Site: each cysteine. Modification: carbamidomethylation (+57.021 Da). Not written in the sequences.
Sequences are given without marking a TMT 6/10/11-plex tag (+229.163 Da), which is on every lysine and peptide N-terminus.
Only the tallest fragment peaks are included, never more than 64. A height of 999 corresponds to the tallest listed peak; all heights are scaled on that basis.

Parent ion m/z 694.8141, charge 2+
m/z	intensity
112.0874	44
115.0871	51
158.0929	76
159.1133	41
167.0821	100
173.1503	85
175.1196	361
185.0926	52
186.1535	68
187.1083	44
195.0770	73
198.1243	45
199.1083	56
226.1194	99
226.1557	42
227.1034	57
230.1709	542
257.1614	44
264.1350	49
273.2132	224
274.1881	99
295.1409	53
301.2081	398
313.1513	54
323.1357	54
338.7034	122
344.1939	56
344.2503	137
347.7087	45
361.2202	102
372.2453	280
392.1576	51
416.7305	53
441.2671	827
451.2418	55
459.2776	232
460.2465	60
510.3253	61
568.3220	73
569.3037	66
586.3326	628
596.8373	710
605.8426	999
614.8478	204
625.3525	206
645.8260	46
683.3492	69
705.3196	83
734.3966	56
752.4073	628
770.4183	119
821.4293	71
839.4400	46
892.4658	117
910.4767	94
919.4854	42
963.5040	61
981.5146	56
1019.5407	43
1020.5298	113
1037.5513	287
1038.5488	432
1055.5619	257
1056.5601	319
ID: AAS[Phospho]PS[Phospho]PQSVR
Confidence: 0.99
Chemical formula: C49[13C]4H92N15[15N]O23P2 | Monoisotopic mass: 1387.6101 Da | Mass error: +2.6 ppm | Intensity explained: 45% | Cleavages seen: 6 of 9 | Taxon: Mus musculus | Observed mass: 1387.614 Da
Annotation: 112.0874 = R-NH3 immonium | 158.0929 = y1-NH3 | 175.1196 = y1 | 230.1709 = whole tag | 257.1614 = y2-NH3 | 273.2132 = a1 | 274.1881 = y2 | 295.1409 = internal PQS-H2O | 301.2081 = b1 | 313.1513 = internal PQS | 344.1939 = y3-NH3 | 344.2503 = a2 | 361.2202 = y3 | 372.2453 = b2 | 441.2671 = b3-H3PO4 | 568.3220 = y5-H2O | 569.3037 = y5-NH3 | 586.3326 = y5 | 645.8260 = parent-H3PO4 2+ | 705.3196 = b5-H3PO4 | 752.4073 = y7-H3PO4

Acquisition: Taxonomy: Mus musculus.